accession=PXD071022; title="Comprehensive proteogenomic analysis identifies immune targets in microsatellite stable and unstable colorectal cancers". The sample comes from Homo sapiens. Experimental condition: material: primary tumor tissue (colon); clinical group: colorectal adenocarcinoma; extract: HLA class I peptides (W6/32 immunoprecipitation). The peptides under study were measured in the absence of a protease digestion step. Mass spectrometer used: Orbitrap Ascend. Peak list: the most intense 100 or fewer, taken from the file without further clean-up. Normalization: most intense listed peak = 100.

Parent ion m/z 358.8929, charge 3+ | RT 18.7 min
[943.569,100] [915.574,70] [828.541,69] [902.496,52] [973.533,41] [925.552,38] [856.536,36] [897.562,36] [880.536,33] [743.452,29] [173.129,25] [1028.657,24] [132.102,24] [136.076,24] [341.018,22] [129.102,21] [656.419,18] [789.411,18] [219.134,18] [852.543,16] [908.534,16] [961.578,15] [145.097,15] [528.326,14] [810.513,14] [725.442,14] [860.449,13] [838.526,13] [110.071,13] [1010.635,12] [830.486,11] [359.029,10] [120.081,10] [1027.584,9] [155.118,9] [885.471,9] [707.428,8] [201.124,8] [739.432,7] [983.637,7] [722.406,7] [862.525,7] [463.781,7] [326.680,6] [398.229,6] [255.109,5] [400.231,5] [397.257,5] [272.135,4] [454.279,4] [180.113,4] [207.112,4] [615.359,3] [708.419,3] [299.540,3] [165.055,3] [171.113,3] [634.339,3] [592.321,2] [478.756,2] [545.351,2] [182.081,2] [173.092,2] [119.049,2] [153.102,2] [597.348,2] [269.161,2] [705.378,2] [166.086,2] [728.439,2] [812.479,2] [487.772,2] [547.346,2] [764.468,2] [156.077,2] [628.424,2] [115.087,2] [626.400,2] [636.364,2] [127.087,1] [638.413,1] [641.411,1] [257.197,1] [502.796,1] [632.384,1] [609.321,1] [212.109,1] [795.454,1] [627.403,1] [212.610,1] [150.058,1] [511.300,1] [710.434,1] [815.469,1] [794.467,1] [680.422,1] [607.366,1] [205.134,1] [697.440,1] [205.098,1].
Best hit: DRKKKSISL [near certain]
Modifications: none | Formula: C46H87N15O14 | Calculated monoisotopic mass: 1073.6557 Da | Precursor error: +1.1 ppm | Matched intensity: 43% | Bonds covered: 7 of 8 | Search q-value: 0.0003 | Protein match: Src-like-adapter (SLA, Q13239) | Location: 248-256 | Protein's organism: Homo sapiens | Observed mass: 1073.657 Da | Stretches of unproven order: D1-R2
Assignments: 943.57 b8, 915.57 a8, 828.54 a7, 925.55 b8-H2O, 856.54 b7, 743.45 b6, 132.10 y1, 656.42 b5, 219.13 y2, 528.33 b4, 725.44 b6-H2O, 838.53 b7-H2O, 201.12 y2-H2O, 255.11 b2-NH3, 400.23 b3, 272.14 b2, 547.35 y5, 628.42 a5, 638.41 b5-H2O, 511.30 b4-NH3